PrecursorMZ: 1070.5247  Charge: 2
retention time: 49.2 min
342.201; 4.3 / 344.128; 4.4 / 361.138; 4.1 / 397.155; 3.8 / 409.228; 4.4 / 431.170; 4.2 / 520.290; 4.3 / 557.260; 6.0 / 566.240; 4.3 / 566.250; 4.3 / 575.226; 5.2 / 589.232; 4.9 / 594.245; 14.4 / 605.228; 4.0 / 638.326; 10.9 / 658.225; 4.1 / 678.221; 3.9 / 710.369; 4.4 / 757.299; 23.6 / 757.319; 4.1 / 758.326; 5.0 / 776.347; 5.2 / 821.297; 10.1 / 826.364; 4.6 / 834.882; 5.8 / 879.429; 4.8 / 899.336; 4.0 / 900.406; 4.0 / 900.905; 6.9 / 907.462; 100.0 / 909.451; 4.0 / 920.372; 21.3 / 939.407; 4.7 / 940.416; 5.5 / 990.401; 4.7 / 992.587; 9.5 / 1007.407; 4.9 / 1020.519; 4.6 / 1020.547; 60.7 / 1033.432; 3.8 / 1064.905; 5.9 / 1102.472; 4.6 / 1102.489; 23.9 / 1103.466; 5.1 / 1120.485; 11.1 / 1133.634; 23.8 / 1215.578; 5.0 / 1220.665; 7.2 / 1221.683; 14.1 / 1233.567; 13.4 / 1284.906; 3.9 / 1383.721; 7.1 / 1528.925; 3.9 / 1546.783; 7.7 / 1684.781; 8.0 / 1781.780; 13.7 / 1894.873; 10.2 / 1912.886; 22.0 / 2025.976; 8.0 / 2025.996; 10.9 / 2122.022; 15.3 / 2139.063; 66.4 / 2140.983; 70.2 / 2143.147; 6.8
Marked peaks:
y5	638.326
y8 +PTA	907.462
y9 +L	1020.547
y10 +I	1133.634
y11 +S	1220.665
y12 +Y	1383.721
y13 +Y	1546.783
b4	431.170
b5 +Y	594.245
b6 +Y	757.299
b7 +Y	920.372
b8 +S	1007.407
b9 +I	1120.485
b10 +L	1233.567
b16	1894.873
b9-H2O	1102.472
internal DYYY	605.228
b9-H2O iso1	1103.466
Candidates, best first:
1. VSEDYYYSILPTATQYAR (high, 99%)
Modifications: none
Monoisotopic mass: 2139.0161 Da
Error: +8.8 ppm
Matched intensity: 44%
Cleavages seen: 9 of 17
Observed mass: 2139.035 Da
Residues whose order the peaks leave open: V1-D4, P11-A13, T14-Y16, A17-R18

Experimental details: In terms of species, the sample is from Chryseobacterium nematophagum. Conditions of this sample: material: culture supernatant (secreted proteins); genotype: wild type; time: overnight culture; extract: TCA precipitation. Cleavage enzyme: trypsin. The mass spectrometer was timsTOF HT.